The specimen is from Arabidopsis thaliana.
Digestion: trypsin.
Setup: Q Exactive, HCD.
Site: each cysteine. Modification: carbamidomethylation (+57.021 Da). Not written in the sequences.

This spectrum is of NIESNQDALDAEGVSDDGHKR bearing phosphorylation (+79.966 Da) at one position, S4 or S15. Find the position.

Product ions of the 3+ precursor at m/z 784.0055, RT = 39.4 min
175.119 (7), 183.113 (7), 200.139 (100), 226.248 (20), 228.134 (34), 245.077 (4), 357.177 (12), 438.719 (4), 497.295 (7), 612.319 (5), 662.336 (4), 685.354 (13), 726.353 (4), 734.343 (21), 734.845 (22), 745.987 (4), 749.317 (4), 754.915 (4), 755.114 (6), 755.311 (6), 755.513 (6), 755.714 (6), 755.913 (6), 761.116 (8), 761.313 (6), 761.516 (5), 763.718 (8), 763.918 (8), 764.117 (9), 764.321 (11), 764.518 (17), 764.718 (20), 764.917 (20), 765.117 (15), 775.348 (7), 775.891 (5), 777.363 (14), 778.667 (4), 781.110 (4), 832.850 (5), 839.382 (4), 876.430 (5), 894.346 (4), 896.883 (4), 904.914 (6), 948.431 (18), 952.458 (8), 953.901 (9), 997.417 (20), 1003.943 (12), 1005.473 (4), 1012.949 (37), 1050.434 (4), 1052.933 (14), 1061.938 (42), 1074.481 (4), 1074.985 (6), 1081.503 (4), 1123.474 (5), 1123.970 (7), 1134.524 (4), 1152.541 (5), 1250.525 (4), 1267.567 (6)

Localized to S15: NIESNQDALDAEGVS(ph)DDGHKR. Checked against y15 2+ at 832.850, y17 2+ at 953.901 and y11 at 1250.525: S15 fits, no fit for S4.

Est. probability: 99%
Annotation: 175.119 (y1), 497.295 (y4), 612.319 (y5), 894.346 (y7), 1050.434 (y9), 1250.525 (y11), 832.850 (y15 2+), 896.883 (y16 2+), 953.901 (y17 2+), 997.417 (y18 2+), 1061.938 (y19 2+), 745.987 (y20 3+), 228.134 (b2), 357.177 (b3), 952.458 (y9-H3PO4), 1081.503 (y10-H3PO4), 1152.541 (y11-H3PO4), 1267.567 (y12-H3PO4), 726.353 (y14-H3PO4 2+), 904.914 (y17-H3PO4 2+), 948.431 (y18-H3PO4 2+), 1012.949 (y19-H3PO4 2+), 1052.933 (y19-H2O 2+), 200.139 (a2)